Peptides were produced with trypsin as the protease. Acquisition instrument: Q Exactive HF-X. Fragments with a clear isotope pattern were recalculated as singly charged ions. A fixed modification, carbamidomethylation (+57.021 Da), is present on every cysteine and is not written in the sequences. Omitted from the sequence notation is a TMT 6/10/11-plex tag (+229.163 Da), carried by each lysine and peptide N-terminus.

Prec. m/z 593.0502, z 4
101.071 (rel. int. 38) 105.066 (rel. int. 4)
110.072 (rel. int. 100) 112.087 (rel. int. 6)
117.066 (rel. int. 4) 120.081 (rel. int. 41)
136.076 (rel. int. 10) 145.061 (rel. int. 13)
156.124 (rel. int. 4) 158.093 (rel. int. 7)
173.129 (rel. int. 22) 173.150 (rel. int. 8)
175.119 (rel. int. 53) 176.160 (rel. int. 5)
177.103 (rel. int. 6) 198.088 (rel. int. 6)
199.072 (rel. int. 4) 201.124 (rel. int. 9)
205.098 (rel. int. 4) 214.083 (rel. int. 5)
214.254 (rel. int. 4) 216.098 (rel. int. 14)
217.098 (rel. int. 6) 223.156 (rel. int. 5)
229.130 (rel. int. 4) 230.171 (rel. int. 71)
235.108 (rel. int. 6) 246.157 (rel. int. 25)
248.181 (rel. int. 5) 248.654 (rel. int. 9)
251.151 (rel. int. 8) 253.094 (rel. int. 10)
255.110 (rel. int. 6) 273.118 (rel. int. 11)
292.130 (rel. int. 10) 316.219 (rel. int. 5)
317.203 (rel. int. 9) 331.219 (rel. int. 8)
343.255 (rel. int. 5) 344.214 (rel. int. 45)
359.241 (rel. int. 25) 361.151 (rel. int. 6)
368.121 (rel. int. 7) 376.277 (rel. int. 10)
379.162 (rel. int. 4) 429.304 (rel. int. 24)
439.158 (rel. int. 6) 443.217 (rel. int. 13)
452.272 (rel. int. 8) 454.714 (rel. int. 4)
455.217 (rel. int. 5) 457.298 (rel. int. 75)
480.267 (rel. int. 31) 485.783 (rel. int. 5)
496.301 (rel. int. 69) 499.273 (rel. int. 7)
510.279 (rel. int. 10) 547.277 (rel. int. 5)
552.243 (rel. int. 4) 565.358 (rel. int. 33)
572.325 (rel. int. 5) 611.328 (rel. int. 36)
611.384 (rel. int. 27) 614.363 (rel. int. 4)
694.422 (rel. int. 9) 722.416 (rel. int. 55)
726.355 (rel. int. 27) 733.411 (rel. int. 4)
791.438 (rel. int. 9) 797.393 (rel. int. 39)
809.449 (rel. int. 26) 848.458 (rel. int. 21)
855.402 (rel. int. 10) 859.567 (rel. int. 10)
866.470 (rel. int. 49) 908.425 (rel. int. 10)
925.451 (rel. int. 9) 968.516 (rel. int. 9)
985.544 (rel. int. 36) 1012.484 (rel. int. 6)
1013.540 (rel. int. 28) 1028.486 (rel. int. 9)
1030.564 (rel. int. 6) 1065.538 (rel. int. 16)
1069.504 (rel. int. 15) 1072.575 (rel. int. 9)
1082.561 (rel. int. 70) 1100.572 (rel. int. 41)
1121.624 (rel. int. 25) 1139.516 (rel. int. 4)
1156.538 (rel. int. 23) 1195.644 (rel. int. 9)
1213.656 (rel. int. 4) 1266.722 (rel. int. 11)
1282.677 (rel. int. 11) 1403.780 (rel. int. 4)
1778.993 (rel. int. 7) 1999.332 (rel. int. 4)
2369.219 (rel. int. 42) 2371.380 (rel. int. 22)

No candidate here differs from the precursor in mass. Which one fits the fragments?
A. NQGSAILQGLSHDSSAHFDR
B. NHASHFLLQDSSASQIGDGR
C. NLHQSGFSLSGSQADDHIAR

Choose C, NLHQSGFSLSGSQADDHIAR. Compare the matched b and y ions: 2 for A, 3 for B and 20 for C.

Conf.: confident, 99%
Assigned peaks:
101.07  immonium Q
110.07  immonium H
112.09  immonium R-NH3
117.07  SG-CO internal
120.08  immonium F
145.06  SG internal
158.09  y1-NH3
173.13  SL-CO internal
175.12  y1
177.10  GF-CO internal
198.09  QS-H2O internal
201.12  SL internal
205.10  GF internal
216.10  QS internal
217.10  FS-H2O internal
223.16  LH-CO internal
229.13  y2-NH3
230.17  cleaved tag
235.11  FS internal
246.16  y2
248.65  y4 2+
251.15  LH internal
253.09  DH internal
255.11  QSG-H2O internal
273.12  QSG internal
292.13  SGF internal
316.22  a1
344.21  b1
359.24  y3
368.12  DDH internal
379.16  SGFS internal
429.30  a2
439.16  ADDH internal
454.71  y8-NH3 2+
455.22  y8-NH3 2+ isotope
457.30  b2
496.30  y4
611.33  y5
694.42  a4
722.42  b4
726.36  y6
791.44  b5-H2O
797.39  y7
809.45  b5
848.46  b6-H2O
866.47  b6
908.43  y8-NH3
925.45  y8
985.54  a7
1012.48  y9
1013.54  b7
1069.50  y10
1072.58  a8
1082.56  b8-H2O
1100.57  b8
1139.52  y11-NH3
1156.54  y11
1195.64  b9-H2O
1213.66  b9
1282.68  b10-H2O